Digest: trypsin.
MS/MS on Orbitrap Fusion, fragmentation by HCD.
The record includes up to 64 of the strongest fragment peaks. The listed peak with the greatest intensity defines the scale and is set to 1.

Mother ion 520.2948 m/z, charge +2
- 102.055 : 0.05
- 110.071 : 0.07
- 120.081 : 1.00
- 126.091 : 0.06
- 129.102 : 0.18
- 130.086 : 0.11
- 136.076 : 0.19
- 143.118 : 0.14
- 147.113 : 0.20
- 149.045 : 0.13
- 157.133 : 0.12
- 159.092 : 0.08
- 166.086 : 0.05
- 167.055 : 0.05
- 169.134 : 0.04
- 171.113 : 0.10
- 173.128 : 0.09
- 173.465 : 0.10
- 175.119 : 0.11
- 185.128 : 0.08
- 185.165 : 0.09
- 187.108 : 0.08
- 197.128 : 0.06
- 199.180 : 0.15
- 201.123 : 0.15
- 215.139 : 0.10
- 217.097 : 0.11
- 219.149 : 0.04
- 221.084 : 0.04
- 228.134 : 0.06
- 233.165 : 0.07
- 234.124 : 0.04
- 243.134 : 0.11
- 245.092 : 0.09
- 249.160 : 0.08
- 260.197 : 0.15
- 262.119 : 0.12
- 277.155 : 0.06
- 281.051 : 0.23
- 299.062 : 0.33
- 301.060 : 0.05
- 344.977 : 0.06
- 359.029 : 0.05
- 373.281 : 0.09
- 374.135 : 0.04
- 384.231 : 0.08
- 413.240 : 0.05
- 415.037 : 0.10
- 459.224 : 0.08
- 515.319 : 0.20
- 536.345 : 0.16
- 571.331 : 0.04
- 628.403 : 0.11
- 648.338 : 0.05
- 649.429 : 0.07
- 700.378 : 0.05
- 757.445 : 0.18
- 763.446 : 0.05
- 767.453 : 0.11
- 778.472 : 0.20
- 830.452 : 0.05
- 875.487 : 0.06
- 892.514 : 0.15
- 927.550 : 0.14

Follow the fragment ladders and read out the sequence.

Precursor: m/z 520.2948; charge: 2+; neutral mass: 1038.575 Da.

y ladder, starting at 19.018 for water plus a proton, read from the C-terminus:
y1 147.113: +128.095 = K
y2 260.197: +113.084 = L/I
y3 373.281: +113.084 = L/I
y4 536.345: +163.064 = Y
y5 649.429: +113.084 = L/I
y6 778.472: +129.043 = E
y7 892.514: +114.042 = N
Subtract the last y ion from the whole peptide (MH+): 147.07 = F

The peptide FNEIYLLK is the match, with a theoretical mass of 1038.575 Da. Caveat: nothing in these steps tells L from I.

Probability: 99%
Annotation: 102.055 is immonium E, 120.081 is immonium F, 129.102 is y1-H2O, 130.086 is y1-NH3, 136.076 is immonium Y, 147.113 is y1, 234.124 is a2, 245.092 is b2-NH3, 260.197 is y2, 262.119 is b2, 373.281 is y3, 374.135 is b3-NH3, 536.345 is y4, 649.429 is y5, 778.472 is y6, 875.487 is y7-NH3, 892.514 is y7